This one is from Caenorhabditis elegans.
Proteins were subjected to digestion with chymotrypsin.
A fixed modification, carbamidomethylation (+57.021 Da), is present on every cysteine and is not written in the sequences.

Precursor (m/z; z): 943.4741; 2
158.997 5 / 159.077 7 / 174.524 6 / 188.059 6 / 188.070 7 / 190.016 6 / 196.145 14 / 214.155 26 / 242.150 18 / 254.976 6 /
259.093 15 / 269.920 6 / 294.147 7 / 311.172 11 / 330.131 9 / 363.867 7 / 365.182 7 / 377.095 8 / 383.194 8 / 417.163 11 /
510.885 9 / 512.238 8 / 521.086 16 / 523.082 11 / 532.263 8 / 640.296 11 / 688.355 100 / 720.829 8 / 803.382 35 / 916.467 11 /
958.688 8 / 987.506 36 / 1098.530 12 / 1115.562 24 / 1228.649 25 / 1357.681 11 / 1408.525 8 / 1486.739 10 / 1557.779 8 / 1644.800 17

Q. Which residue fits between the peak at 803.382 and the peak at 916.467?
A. Measured gap 113.085 versus residue mass 113.084: a match to leucine or isoleucine (L/I).

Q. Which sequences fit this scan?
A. QLSAEEIQAIDGVNRGW, 0.99

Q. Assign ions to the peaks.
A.
- SA internal, 159.077
- a(2), 214.155
- b(2), 242.150
- EE internal, 259.093
- b(3)-18, 311.172
- AEE internal, 330.131
- b(4)-17, 383.194
- SAEE internal, 417.163
- b(5)-17, 512.238
- y(4), 532.263
- b(6)-18, 640.296
- y(6), 688.355
- y(7), 803.382
- y(8), 916.467
- y(9), 987.506
- y(10)-17, 1098.530
- y(10), 1115.562
- y(11), 1228.649
- y(12), 1357.681
- y(13), 1486.739
- y(14), 1557.779
- y(15), 1644.800

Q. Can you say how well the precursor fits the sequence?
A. The calculated value is m/z 943.4738, and the resulting error is +0.3 ppm.

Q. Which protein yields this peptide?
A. NADP-dependent oxidoreductase domain-containing protein (CELE_Y39G8B.1, Q9U2J6), residues 279 to 295.

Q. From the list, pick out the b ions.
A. b2.